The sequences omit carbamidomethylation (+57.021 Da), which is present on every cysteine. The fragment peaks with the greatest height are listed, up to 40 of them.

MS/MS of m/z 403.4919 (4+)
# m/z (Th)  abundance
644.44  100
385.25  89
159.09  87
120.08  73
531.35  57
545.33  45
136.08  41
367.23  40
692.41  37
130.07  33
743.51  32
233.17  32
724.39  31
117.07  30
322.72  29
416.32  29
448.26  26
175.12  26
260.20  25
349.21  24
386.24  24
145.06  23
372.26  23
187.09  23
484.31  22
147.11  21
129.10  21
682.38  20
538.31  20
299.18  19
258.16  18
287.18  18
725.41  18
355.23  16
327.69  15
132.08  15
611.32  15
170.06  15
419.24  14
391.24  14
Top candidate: GSFK[+28.0313]YAWVLDK[+28.0313]LK (prob. 85%) / something unlisted (prob. 15%)
PTMs: dimethylation on K4 and dimethylation on K11
Formula: C80H123N17O18
Precursor mass error: +9.5 ppm
Bond coverage: 9 of 12
Precursor neutral mass: 1609.938 Da
Stretches of unproven order: G1-S2, F3-K4, A6-W7
Fragment matches: y1 +K = 147.11, y2 +L = 260.20, y3 +K[+28.0313] = 416.32, y4 +D = 531.35, y5 +L = 644.44, y5++ = 322.72, y6 +V = 743.51, y6++ = 372.26, b2 +GS = 145.06, b4 +FK[+28.0313] = 448.26, b5 +Y = 611.32, y1-H2O = 129.10, a2 = 117.07, internal LDK[+28.0313] = 385.25, internal SFK[+28.0313] = 391.24, immonium F = 120.08, immonium Y = 136.08, immonium W = 159.09

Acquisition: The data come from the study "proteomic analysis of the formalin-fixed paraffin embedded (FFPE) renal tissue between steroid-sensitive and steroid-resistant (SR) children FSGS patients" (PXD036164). The sample derives from Homo sapiens. For digestion, trypsin was used. Which instrument and fragmentation? Q Exactive HF and HCD.